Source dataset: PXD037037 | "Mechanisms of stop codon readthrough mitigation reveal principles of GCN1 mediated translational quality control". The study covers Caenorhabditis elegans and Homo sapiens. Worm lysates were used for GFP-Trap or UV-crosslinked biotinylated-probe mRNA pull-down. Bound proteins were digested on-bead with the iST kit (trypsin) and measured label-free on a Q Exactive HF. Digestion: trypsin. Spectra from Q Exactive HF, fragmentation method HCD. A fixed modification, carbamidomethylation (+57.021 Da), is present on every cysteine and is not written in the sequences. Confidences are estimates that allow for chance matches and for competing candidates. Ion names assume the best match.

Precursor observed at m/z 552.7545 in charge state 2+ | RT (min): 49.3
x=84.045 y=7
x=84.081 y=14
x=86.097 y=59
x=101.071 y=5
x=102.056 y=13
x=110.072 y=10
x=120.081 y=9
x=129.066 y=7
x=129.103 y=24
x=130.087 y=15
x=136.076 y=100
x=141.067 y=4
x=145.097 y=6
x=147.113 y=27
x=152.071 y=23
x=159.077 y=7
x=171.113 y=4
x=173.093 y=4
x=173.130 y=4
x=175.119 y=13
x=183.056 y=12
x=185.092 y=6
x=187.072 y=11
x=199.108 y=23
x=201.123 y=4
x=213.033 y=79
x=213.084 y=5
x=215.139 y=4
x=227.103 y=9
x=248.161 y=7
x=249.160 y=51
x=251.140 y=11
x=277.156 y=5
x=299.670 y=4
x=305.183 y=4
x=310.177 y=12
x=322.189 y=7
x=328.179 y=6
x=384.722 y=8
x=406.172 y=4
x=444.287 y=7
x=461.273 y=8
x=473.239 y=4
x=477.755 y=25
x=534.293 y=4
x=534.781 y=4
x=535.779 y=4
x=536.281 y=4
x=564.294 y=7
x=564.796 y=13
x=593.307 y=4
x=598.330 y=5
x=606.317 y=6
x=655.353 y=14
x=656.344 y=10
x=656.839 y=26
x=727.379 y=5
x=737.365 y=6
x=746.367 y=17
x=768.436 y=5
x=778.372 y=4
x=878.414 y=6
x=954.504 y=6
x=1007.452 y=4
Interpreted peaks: 84.045 (imm E-H2O), 84.081 (imm K-NH3), 102.056 (imm E), 120.081 (imm F), 129.103 (y1-H2O), 130.087 (y1-NH3), 136.076 (imm Y), 147.113 (y1), 199.108 (a2), 227.103 (b2), 310.177 (y2), 406.172 (internal SGNF), 473.239 (y3), 878.414 (y7), 1007.452 (y8)
Sequence: PESGNFYYK (confidence 0.75)
Observed mass: 1103.494 Da